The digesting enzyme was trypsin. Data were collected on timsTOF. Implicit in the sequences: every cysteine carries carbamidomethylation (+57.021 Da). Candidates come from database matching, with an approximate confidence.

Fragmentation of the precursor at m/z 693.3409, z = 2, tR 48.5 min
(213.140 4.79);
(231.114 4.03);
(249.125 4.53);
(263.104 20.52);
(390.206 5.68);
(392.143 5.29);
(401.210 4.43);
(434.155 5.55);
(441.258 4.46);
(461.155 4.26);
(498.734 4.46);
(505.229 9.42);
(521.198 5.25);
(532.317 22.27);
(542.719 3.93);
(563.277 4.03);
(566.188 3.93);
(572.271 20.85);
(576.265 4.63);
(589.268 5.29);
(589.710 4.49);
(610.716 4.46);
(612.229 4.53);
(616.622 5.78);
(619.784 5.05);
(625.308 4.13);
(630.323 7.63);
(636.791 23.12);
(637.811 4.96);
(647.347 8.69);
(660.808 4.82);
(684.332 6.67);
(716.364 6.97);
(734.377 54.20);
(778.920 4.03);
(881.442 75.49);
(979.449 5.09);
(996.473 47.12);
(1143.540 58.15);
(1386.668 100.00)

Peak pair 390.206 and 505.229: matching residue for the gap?
Gap 115.023: aspartate (D), residue mass 115.027.

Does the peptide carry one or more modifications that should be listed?
No, nothing to report.

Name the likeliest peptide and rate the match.
LEFDFSDATGKR
Match confidence: 0.99

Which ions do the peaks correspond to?
263.104	internal-FD
390.206	b3
392.143	internal-EFD
498.734	y9++
505.229	b4
532.317	y5
563.277	y10-H2O++
572.271	y10++
630.323	y6-NH3
636.791	y11++
647.347	y6
684.332	prec-H2O++
716.364	y7-H2O
734.377	y7
881.442	y8
979.449	y9-NH3
996.473	y9
1143.540	y10